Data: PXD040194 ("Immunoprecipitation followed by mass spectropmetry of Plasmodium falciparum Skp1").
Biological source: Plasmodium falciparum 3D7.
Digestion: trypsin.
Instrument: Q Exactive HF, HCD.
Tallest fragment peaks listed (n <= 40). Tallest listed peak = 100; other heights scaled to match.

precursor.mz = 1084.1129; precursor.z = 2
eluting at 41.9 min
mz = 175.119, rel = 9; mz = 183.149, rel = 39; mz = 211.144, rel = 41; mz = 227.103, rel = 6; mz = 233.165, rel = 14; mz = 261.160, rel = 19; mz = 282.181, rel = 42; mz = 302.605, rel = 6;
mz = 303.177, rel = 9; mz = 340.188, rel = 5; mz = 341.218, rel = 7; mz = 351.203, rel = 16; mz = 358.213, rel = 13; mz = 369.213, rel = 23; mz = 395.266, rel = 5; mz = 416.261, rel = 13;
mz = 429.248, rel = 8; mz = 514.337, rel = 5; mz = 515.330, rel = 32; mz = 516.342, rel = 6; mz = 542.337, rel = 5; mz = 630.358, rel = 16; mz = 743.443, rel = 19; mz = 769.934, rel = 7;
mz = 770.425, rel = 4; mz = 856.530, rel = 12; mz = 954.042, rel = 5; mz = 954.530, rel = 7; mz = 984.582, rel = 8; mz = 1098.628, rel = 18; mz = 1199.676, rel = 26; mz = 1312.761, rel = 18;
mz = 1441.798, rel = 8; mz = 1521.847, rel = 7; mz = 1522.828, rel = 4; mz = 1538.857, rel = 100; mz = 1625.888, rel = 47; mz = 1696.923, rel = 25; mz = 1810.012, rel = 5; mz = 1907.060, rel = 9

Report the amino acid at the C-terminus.
R = arginine.

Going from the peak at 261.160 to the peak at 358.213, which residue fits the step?
Subtraction gives 97.053, which matches the residue mass of proline (P) (97.053).

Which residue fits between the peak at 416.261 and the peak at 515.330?
Observed difference: 99.069. Matching residue: valine (V). Residue mass: 99.068.

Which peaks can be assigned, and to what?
[(175.12, "y_1"), (183.15, "int PL-CO"), (211.14, "int PL"), (227.10, "int PE"), (233.17, "a_2"), (261.16, "b_2"), (282.18, "int PLA"), (303.18, "y_2"), (340.19, "int PEL"), (341.22, "int VIQ"), (358.21, "b_3"), (369.21, "int PLAS"), (416.26, "y_3"), (429.25, "int FPLA"), (514.34, "a_5"), (515.33, "y_4"), (542.34, "b_5"), (630.36, "y_5"), (743.44, "y_6"), (769.93, "y_13 2+"), (856.53, "y_7"), (954.04, "y_17 2+"), (984.58, "y_8"), (1098.63, "y_9"), (1199.68, "y_10"), (1312.76, "y_11"), (1441.80, "y_12"), (1538.86, "y_13"), (1625.89, "y_14"), (1696.92, "y_15"), (1810.01, "y_16"), (1907.06, "y_17")]

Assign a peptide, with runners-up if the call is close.
IFPLASPELTNQILDVIQR
Assignment confidence: secure, 99%